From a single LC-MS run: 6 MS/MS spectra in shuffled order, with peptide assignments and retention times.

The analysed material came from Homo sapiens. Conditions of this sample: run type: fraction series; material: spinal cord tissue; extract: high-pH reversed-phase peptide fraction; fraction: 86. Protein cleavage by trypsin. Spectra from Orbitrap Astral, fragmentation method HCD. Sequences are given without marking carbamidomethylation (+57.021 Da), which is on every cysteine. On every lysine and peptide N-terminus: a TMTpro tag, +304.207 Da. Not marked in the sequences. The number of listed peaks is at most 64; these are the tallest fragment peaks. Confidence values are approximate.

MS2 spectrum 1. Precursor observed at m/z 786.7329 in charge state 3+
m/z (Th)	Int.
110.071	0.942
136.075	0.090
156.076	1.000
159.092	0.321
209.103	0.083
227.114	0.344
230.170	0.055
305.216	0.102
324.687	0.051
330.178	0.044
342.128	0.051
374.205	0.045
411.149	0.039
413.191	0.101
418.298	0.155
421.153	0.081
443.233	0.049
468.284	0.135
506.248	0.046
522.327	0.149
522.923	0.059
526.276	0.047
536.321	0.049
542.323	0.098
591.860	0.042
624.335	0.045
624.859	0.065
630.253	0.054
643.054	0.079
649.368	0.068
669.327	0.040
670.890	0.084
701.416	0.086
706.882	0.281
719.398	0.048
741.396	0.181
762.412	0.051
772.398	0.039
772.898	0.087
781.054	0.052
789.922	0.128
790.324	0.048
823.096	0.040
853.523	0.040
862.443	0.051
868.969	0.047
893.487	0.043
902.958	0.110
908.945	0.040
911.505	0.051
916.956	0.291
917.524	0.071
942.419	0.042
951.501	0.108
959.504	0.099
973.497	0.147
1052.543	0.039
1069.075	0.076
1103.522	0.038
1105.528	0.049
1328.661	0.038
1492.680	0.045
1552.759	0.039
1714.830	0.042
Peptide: YGNKPEDCPYLWAH 99%
Fragment ions:
imm. H: 110.071
imm. Y: 136.075
y1: 156.076
imm. W: 159.092
y2-H2O: 209.103
y2: 227.114
whole tag: 305.216
PED internal: 342.128
PYL internal: 374.205
y3: 413.191
CPY internal: 421.153
y4: 526.276
b4 2+: 536.321
b6 2+: 649.368
b7 2+: 706.882
parent-NH3 3+: 781.054
b10 2+: 916.956
b11 2+: 973.497
Recorded at 6.4 min

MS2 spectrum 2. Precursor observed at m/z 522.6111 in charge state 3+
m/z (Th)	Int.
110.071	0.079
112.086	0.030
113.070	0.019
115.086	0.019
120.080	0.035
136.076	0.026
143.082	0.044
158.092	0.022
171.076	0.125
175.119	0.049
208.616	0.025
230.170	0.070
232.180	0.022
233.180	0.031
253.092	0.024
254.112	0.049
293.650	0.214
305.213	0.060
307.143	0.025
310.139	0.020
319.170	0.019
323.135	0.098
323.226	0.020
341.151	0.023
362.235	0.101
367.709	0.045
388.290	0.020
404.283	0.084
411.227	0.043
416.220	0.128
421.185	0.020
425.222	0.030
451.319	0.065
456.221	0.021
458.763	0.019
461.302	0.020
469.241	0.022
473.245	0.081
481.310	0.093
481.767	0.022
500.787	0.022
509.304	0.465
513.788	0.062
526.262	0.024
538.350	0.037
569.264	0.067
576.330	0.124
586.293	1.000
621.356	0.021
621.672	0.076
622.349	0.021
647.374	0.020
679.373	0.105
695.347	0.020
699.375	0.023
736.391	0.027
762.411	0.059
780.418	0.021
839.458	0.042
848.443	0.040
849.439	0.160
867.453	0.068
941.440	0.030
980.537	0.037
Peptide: GFP(ox)GTSLP(ox)GPSGR 90%
Fragment ions:
imm. R-NH3: 112.086
imm. F: 120.080
P(ox)G-CO internal: 143.082
y1-NH3: 158.092
P(ox)G internal: 171.076
y1: 175.119
y4 2+: 208.616
y6 2+: 293.650
whole tag: 305.213
y3: 319.170
b1: 362.235
y4: 416.220
y5-NH3: 456.221
y5: 473.245
a2: 481.310
b2: 509.304
y6-NH3: 569.264
y6: 586.293
b3: 622.349
b4: 679.373
y7: 699.375
b5-H2O: 762.411
b5: 780.418
a6: 839.458
b6-H2O: 849.439
b6: 867.453
b7: 980.537
Recorded at 3.7 min

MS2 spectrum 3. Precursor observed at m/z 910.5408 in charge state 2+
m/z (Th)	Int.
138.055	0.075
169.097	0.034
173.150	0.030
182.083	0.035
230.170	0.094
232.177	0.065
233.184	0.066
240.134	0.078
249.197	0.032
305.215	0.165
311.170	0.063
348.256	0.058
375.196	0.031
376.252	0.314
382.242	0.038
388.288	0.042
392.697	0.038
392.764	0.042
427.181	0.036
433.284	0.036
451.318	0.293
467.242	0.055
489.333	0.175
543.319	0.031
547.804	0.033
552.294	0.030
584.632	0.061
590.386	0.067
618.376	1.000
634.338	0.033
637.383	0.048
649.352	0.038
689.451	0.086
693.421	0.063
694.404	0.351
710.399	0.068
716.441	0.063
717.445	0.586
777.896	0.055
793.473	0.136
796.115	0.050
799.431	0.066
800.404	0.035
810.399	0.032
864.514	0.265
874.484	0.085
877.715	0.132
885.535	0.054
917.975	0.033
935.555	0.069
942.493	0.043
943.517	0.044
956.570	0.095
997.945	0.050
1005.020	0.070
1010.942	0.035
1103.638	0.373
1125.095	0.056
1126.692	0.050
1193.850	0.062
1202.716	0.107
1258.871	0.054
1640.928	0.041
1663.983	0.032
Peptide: ALEVPAAAVGGEK 99%
Fragment ions:
PA internal: 169.097
PAA internal: 240.134
whole tag: 305.215
PAAA internal: 311.170
a1: 348.256
b1: 376.252
y1: 451.318
b2: 489.333
y9-H2O 2+: 543.319
a3: 590.386
b3: 618.376
y3: 637.383
a4: 689.451
y4: 694.404
b4: 717.445
y5: 793.473
y6: 864.514
b6: 885.535
y7: 935.555
b7: 956.570
y9: 1103.638
y10: 1202.716
Recorded at 7.6 min

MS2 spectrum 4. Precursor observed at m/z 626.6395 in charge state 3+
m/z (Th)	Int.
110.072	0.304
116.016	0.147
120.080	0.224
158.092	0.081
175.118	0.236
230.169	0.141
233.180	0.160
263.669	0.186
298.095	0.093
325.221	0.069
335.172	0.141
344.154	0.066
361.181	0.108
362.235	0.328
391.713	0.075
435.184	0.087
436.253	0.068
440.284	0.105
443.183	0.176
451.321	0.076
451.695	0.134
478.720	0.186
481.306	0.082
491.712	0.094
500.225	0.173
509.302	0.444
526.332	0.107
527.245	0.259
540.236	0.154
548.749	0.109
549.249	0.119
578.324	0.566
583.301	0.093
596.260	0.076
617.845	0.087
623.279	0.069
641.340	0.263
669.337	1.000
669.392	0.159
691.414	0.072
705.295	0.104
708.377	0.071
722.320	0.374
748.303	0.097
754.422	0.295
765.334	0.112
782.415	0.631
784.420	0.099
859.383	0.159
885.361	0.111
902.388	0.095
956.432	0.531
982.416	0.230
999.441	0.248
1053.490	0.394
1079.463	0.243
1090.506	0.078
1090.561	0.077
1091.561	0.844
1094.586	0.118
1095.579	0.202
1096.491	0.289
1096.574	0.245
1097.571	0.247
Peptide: GFCLPPHCSR(cit)GER 90%
Fragment ions:
imm. H: 110.072
imm. F: 120.080
y1-NH3: 158.092
y1: 175.118
HC internal: 298.095
y3-NH3: 344.154
y3: 361.181
b1: 362.235
y7-NH3 2+: 443.183
y7 2+: 451.695
a2: 481.306
y8-NH3 2+: 491.712
y8 2+: 500.225
b2: 509.302
y9-NH3 2+: 540.236
y9 2+: 548.749
y9 2+ isotope: 549.249
a3: 641.340
b3: 669.337
y6-NH3: 748.303
a4: 754.422
y6: 765.334
b4: 782.415
y7-NH3: 885.361
y7: 902.388
y8-NH3: 982.416
y8: 999.441
y9-NH3: 1079.463
b7-H2O: 1095.579
y9: 1096.491
b7-H2O isotope: 1096.574
b7-H2O 2nd isotope: 1097.571
Recorded at 2.7 min

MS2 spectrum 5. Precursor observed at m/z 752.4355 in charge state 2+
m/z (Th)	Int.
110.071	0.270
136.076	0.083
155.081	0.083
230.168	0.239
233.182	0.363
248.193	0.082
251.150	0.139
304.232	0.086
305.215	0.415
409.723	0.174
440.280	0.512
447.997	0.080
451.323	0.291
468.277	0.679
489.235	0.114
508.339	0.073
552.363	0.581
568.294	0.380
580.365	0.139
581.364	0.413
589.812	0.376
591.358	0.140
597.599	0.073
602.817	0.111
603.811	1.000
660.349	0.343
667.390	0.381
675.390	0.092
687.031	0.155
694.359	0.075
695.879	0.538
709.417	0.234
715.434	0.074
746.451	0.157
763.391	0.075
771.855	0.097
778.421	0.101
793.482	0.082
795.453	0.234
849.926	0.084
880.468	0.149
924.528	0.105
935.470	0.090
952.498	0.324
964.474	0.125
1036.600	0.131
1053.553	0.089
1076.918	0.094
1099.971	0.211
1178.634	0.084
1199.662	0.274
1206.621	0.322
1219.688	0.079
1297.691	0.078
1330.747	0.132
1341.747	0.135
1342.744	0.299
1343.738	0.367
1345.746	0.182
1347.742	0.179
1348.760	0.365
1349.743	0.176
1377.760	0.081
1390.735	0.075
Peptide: YIQQDTK 99%
Fragment ions:
imm. Y: 136.076
whole tag: 305.215
a1: 440.280
y1: 451.323
b1: 468.277
y2: 552.363
b2: 581.364
y3: 667.390
b3: 709.417
y4-NH3: 778.421
y4: 795.453
b5-NH3: 935.470
b5: 952.498
y6: 1036.600
b6: 1053.553
Recorded at 2.7 min

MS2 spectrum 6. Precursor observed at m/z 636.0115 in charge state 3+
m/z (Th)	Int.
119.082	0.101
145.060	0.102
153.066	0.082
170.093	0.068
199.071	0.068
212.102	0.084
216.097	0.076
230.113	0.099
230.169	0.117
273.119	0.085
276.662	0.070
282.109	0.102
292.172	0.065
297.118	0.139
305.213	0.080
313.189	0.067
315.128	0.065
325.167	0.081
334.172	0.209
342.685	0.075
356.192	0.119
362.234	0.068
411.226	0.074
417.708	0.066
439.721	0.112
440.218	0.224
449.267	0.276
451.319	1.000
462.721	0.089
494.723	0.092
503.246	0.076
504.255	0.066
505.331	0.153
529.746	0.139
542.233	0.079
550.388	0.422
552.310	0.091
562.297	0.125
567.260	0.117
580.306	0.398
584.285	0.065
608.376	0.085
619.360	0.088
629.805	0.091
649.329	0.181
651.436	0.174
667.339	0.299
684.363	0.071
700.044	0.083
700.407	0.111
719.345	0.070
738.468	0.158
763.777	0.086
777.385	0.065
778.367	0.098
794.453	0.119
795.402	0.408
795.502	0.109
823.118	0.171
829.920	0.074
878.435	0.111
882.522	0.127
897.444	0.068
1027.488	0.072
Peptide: GSMSQTQSGSTVK 99%
Fragment ions:
SG internal: 145.060
QT-H2O internal: 212.102
SQ internal: 216.097
QT internal: 230.113
QSG internal: 273.119
whole tag: 305.213
b1: 362.234
b2: 449.267
y1: 451.319
y2: 550.388
a3: 552.310
b3-H2O: 562.297
b3: 580.306
b4-H2O: 649.329
y3: 651.436
b4: 667.339
y4: 738.468
b5-H2O: 777.385
b5-NH3: 778.367
b5: 795.402
b6-H2O: 878.435
y6: 882.522
Recorded at 1.9 min